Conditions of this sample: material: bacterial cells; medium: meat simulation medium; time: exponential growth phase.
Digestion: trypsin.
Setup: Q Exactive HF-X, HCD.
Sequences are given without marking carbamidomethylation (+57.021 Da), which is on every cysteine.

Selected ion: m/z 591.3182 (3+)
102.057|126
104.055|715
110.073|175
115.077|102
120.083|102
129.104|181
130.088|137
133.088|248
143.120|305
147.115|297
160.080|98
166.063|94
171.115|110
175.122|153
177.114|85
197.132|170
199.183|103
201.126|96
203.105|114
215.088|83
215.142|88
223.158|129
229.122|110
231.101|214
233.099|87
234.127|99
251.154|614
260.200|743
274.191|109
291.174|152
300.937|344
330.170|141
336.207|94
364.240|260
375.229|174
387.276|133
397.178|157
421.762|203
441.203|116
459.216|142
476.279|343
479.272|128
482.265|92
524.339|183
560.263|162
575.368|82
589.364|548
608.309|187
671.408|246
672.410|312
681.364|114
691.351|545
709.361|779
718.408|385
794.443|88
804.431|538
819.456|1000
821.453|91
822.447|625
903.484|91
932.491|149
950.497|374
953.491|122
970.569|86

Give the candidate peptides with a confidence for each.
{"LHIDETLMTELTDIK": "99%"}

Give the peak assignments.
ion	m/z
E immonium	102.057
M immonium	104.055
H immonium	110.073
y1-H2O	129.104
y1-NH3	130.088
y1	147.115
internal TL-H2O	197.132
internal ID-CO	201.126
internal ET-CO	203.105
internal MT-H2O	215.088
internal TL	215.142
a2	223.158
internal ID	229.122
internal ET	231.101
internal MT	233.099
b2	251.154
y2	260.200
internal LTD	330.170
b3	364.240
y3	375.229
internal IDET	459.216
y4	476.279
b4	479.272
y5	589.364
b5	608.309
a6	681.364
b6-H2O	691.351
b6	709.361
y6	718.408
b7-H2O	804.431
y7	819.456
b7	822.447
y8-H2O	932.491
y8	950.497
b8	953.491

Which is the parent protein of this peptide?
Signal recognition particle protein (ffh, A0A2R8A0P3, Carnobacterium divergens), residues 196 to 210; number of other genes with the same peptide: 1.

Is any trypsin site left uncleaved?
No.

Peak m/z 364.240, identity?
It is b3 at m/z 364.240: the first 3 residues (LHI), charge 1+.

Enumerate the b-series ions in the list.
b2, b3, b4, b5, b6, b7 and b8.